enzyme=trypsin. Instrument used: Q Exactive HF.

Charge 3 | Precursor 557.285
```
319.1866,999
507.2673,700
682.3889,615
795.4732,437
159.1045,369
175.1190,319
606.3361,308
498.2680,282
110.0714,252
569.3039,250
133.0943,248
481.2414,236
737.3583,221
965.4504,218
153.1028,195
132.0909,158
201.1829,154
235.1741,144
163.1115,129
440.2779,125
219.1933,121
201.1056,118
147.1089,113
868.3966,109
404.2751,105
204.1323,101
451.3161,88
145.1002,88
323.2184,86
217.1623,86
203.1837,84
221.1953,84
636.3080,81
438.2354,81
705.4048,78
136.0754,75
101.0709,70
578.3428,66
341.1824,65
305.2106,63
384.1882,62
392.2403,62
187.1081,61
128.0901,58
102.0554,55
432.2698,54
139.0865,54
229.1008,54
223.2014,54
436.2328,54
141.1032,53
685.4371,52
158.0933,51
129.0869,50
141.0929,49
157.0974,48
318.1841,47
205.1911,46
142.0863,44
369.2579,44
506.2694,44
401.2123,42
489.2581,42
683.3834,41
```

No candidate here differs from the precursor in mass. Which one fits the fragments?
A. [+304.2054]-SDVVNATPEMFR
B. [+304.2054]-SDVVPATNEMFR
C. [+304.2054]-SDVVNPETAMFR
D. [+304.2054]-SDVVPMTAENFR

Best fit: D

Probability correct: 99%
Marked peaks:
m/z 175.1190: y1 +R
m/z 436.2328: y3 +NF
m/z 636.3080: y5 +AE
m/z 737.3583: y6 +T
m/z 868.3966: y7 +M
m/z 965.4504: y8 +P
m/z 392.2403: b1 +[+304.2054]-S
m/z 507.2673: b2 +D
m/z 606.3361: b3 +V
m/z 705.4048: b4 +V
m/z 158.0933: y1-NH3
m/z 489.2581: b2-H2O
m/z 578.3428: a3
m/z 102.0554: Imm-E
m/z 305.2106: tag ion